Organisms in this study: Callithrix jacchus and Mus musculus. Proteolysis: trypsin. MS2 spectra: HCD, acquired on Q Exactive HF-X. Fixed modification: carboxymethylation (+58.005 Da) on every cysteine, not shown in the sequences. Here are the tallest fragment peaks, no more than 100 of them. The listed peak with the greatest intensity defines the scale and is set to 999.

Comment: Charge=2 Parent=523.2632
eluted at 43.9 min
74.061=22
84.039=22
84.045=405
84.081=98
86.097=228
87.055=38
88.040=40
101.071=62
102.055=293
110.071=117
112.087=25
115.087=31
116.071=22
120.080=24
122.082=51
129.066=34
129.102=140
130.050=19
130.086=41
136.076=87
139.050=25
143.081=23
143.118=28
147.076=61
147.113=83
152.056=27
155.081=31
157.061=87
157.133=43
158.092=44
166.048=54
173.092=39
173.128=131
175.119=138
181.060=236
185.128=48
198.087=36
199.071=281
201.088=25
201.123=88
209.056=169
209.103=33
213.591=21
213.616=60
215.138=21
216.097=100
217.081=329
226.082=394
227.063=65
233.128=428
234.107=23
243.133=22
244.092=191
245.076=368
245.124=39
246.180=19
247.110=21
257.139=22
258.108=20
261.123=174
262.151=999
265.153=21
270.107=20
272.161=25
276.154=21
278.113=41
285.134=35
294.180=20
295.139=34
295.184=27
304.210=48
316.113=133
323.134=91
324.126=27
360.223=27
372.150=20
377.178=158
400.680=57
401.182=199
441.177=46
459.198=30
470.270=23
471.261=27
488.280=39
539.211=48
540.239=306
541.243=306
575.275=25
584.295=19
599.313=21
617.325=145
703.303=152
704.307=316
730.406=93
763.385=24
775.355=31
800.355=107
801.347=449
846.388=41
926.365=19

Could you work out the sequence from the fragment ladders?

For precursor m/z 523.2632 and charge 2+: neutral mass 1044.512 Da.

In the y series, reading runs from the C-terminus and begins at water plus a proton (19.018):
y1 147.113: +128.095 = K
y2 246.180: +99.067 = V
y3 360.223: +114.043 = N
y4 488.280: +128.057 = Q
y5 617.325: +129.045 = E
y6 730.406: +113.081 = L/I
End of the y ladder to MH+: 315.11 = a mass that would fit E + W

b ions read from the N-terminal end; the starting point is a proton (1.007):
b2 245.076: +244.069 = a mass that would fit D + E, or M(+15.99) + P
b3 316.113: +71.037 = A

Partial sequence: [gap 244.069]ALEQNVK. I and L are not distinguished.

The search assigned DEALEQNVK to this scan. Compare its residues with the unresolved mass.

Gap 244.069 -> DE (244.070)
Whole peptide: calculated 1044.509 Da, measured 1044.512.

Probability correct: 99%
Fragment assignments: y1 = 147.113 | y2 = 246.180 | y3 = 360.223 | y4 = 488.280 | y5 = 617.325 | y6 = 730.406 | b2 = 245.076 | b3 = 316.113 | y1-H2O = 129.102 | y1-NH3 = 130.086 | y4-H2O = 470.270 | y4-NH3 = 471.261 | y5-H2O = 599.313 | b2-H2O = 227.063 | a1 = 88.040 | a2 = 217.081 | internal-EQN = 372.150 | immonium E-H2O = 84.045 | immonium K-NH3 = 84.081 | immonium L/I = 86.097 | immonium N = 87.055 | immonium Q = 101.071 | immonium E = 102.055
Probably co-isolated: ENPYYDSR, 2+, precursor 522.23. Ions: y1 = 175.119 | b2 = 244.092 | y2 = 262.151 | y3 = 377.178 | y4 = 540.239 | y5 = 703.303 | y6 = 800.355